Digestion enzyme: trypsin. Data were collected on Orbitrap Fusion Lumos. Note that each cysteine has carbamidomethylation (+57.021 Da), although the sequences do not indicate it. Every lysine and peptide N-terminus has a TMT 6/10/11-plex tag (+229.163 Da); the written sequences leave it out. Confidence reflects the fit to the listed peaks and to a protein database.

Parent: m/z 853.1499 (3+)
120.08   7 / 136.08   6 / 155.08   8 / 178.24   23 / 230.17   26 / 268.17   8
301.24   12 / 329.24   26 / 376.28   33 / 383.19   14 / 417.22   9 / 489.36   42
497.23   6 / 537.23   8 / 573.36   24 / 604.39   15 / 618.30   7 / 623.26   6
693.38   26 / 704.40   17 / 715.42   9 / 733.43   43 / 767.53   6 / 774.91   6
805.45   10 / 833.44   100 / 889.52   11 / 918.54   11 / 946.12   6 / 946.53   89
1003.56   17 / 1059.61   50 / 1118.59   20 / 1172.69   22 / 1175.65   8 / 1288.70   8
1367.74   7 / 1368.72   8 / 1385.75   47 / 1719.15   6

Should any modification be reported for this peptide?
No modification to report.

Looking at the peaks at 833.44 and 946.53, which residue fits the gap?
Observed difference: 113.09. Matching residue: leucine or isoleucine (L/I). Residue mass: 113.08.

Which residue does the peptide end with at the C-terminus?
Lysine, K.

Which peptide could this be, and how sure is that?
VPFMELIIPGLDNGVEDLK
Assignment confidence: 99%
Could also be: none in contention

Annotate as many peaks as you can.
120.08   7 [imm(F)] / 136.08   6 [n/a] / 155.08   8 [int(PG)] / 178.24   23 [n/a] / 230.17   26 [whole tag] / 268.17   8 [int(IPG)]
301.24   12 [a1+] / 329.24   26 [b1+] / 376.28   33 [y1+] / 383.19   14 [int(PGLD)] / 417.22   9 [n/a] / 489.36   42 [y2+]
497.23   6 [int(PGLDN)] / 537.23   8 [n/a] / 573.36   24 [b3+] / 604.39   15 [y3+] / 618.30   7 [int(PFMEL)] / 623.26   6 [n/a]
693.38   26 [y11++] / 704.40   17 [b4+] / 715.42   9 [y4-H2O+] / 733.43   43 [y4+] / 767.53   6 [n/a] / 774.91   6 [n/a]
805.45   10 [a5+] / 833.44   100 [b5+] / 889.52   11 [y6+] / 918.54   11 [a6+] / 946.12   6 [n/a] / 946.53   89 [b6+]
1003.56   17 [y7+] / 1059.61   50 [b7+] / 1118.59   20 [y8+] / 1172.69   22 [b8+] / 1175.65   8 [n/a] / 1288.70   8 [y10+]
1367.74   7 [y11-H2O+] / 1368.72   8 [y11-NH3+] / 1385.75   47 [y11+] / 1719.15   6 [n/a]

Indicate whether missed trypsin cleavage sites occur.
None present.

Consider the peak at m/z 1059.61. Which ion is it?
For m/z 1059.61, the assignment is b7+: the first 7 residues (VPFMELI), charge 1+.